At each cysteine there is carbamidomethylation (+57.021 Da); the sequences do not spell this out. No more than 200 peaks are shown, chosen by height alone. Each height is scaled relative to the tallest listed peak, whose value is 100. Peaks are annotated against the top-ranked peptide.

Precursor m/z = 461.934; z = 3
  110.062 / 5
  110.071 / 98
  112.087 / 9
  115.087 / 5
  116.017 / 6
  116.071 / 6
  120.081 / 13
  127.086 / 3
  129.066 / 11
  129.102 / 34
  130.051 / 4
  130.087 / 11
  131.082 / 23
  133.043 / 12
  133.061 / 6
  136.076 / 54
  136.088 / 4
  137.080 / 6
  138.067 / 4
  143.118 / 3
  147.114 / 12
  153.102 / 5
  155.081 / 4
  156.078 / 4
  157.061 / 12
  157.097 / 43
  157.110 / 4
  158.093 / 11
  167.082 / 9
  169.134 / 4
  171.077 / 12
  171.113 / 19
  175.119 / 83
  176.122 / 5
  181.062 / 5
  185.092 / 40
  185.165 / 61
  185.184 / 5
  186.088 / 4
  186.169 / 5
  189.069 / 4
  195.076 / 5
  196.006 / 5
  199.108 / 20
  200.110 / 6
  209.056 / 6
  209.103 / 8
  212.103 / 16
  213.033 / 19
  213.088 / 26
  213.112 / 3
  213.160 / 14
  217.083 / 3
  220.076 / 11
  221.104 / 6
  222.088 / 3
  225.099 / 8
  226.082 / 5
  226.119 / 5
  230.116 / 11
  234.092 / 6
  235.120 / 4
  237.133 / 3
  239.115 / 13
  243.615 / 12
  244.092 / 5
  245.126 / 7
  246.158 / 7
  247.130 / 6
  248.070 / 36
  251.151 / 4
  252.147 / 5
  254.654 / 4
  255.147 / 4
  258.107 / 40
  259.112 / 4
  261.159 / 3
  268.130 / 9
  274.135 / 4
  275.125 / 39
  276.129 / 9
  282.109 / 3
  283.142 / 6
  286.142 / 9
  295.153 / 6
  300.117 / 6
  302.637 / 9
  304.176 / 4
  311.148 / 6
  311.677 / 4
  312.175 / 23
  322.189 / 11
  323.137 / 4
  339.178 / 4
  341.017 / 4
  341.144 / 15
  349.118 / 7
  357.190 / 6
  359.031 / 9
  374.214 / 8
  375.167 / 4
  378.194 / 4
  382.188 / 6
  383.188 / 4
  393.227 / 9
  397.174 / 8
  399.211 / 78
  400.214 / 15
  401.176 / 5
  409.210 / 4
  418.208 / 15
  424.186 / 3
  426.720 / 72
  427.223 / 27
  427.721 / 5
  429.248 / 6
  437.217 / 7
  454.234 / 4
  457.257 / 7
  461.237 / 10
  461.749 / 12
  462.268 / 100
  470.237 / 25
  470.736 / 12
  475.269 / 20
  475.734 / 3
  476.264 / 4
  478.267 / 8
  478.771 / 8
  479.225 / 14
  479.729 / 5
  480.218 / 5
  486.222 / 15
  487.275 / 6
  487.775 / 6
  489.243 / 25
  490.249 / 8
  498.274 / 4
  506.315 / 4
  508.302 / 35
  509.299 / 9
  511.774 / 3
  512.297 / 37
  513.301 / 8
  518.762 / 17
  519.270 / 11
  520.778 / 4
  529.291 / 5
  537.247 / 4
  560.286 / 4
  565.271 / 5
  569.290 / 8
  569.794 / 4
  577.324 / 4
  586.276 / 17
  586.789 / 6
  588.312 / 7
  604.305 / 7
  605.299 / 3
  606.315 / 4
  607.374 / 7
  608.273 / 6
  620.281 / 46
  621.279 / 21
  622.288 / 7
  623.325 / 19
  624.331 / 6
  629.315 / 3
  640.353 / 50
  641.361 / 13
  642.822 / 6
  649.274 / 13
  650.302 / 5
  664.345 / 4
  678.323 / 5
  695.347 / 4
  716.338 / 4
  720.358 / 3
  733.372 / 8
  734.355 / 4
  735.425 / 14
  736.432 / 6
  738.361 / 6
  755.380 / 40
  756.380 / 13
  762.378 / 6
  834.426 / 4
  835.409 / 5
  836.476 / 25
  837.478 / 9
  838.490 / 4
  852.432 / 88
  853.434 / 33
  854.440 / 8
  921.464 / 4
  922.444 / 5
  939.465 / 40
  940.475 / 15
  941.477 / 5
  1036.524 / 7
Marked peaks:
m/z 175.119: y1
m/z 312.175: y2
m/z 508.302: y4
m/z 254.654: y4++
m/z 607.374: y5
m/z 735.425: y6
m/z 836.476: y7
m/z 213.160: b2
m/z 487.275: b9++
m/z 158.093: y1-NH3
m/z 295.153: y2-NH3
m/z 577.324: y10-H2O++
m/z 478.267: b9-H2O++
m/z 478.771: b9-NH3++
m/z 185.165: a2
m/z 437.217: int(PTHT)
m/z 565.271: int(PTHTQ)
m/z 664.345: int(PTHTQV)
m/z 110.071: imm. H
m/z 112.087: imm. R-NH3
m/z 176.122: y1 isotope
m/z 186.169: a2 isotope
m/z 487.775: b9++ isotope
m/z 736.432: y6 isotope
m/z 837.478: y7 isotope
Leading candidate: LVPTHTQVPVHR (0.99)
Modified residues: none
Formula: C62H102N20O16
Intensity explained: 18%
Cleavages seen: 8 of 11
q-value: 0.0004
From protein: Sorting nexin-18 (SNX18, Q96RF0)
Protein positions: 300-311
Taxon: Homo sapiens
Observed mass: 1382.780 Da
Order not fixed by the main ion series: L1-V2, P3-H5

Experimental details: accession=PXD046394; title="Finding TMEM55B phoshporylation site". The sample was obtained from Homo sapiens. The sample: strain: U2OS; material: cells; genotype: TMEM55B wild type-GFP expression (adenovirus); treatment: sodium arsenite; dose: 300 µM; time: 2 h; extract: GFP pull-down, gel band, chymotrypsin digest. Instrument: Orbitrap Fusion Lumos; fragmentation: HCD.